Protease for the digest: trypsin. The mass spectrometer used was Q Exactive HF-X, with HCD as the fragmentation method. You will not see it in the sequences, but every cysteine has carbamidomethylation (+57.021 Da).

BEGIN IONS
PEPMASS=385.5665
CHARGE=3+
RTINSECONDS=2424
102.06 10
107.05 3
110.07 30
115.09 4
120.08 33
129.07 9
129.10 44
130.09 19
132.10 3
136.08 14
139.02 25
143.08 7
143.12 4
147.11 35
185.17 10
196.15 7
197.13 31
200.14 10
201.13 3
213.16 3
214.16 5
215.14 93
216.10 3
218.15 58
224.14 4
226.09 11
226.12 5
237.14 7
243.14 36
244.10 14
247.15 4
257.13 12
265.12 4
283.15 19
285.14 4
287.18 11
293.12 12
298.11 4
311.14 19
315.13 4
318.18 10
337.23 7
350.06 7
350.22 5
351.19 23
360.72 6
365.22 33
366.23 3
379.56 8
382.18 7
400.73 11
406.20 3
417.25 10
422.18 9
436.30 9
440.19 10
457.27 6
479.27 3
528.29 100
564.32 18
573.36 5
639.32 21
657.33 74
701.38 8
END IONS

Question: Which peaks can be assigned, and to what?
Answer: 129.10 y1-H2O | 147.11 y1 | 120.08 imm F | 110.07 imm H | 351.19 y6²⁺ | 130.09 y1-NH3 | 564.32 y5 | 400.73 y7²⁺ | 287.18 b5-H2O²⁺ | 318.18 y3 | 417.25 y4 | 436.30 b4-H2O | 379.56 p-H2O³⁺ | 701.38 y6 | 337.23 b3-H2O | 457.27 y8²⁺ | 360.72 b6-H2O²⁺ | 350.22 internal IVH | 573.36 b5-H2O | 214.16 a2 | 224.14 b2-H2O

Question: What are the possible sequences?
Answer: QIIVHFVGNK (0.99)

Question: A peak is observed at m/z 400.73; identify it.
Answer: Peak m/z 400.73 -> y7²⁺: the last 7 residues (VHFVGNK), charge 2+.

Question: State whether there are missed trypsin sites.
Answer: None present.

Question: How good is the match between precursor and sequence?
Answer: Calculation gives m/z 385.5609, hence an error of +14.6 ppm.